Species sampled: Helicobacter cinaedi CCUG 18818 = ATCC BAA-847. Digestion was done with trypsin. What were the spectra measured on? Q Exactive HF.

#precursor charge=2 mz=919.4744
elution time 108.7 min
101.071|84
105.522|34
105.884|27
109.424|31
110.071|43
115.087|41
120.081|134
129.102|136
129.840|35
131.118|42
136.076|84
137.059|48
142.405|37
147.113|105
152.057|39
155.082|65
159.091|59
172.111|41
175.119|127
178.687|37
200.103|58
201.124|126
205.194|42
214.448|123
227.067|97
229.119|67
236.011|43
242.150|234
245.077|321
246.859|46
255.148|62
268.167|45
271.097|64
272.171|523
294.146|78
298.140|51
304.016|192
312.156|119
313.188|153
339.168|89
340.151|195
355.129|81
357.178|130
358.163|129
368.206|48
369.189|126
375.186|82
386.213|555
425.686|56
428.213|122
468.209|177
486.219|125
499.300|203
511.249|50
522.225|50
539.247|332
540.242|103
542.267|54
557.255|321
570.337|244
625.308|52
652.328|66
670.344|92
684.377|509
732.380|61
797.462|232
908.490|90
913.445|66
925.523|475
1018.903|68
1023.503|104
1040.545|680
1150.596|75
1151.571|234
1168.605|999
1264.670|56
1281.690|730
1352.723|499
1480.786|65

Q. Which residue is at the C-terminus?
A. Arginine, R.

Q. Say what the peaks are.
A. 175.119 y1 +R | 272.171 y2 +P | 386.213 y3 +N | 499.300 y4 +I | 570.337 y5 +A | 684.377 y6 +N | 797.462 y7 +I | 925.523 y8 +Q | 1040.545 y9 +D | 1168.605 y10 +Q | 1281.690 y11 +L | 1352.723 y12 +A | 1480.786 y13 +Q | 245.077 b2 +ED | 358.163 b3 +L | 486.219 b4 +Q | 557.255 b5 +A | 670.344 b6 +L | 255.148 y2-NH3 | 368.206 y3-H2O | 369.189 y3-NH3 | 908.490 y8-NH3 | 1150.596 y10-H2O | 1151.571 y10-NH3 | 1264.670 y11-NH3 | 732.380 y13-NH3^2 | 227.067 b2-H2O | 340.151 b3-H2O | 468.209 b4-H2O | 539.247 b5-H2O | 652.328 b6-H2O | 200.103 int(QA) | 201.124 int(DL-CO) | 229.119 int(DL) | 242.150 int(LQ) | 313.188 int(LQA) | 357.178 int(DLQ) | 428.213 int(DLQA) | 101.071 imm(Q)

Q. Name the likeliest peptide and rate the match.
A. EDLQALQDQINAINPR
Chance of being right: 0.99
Alternative assignments: -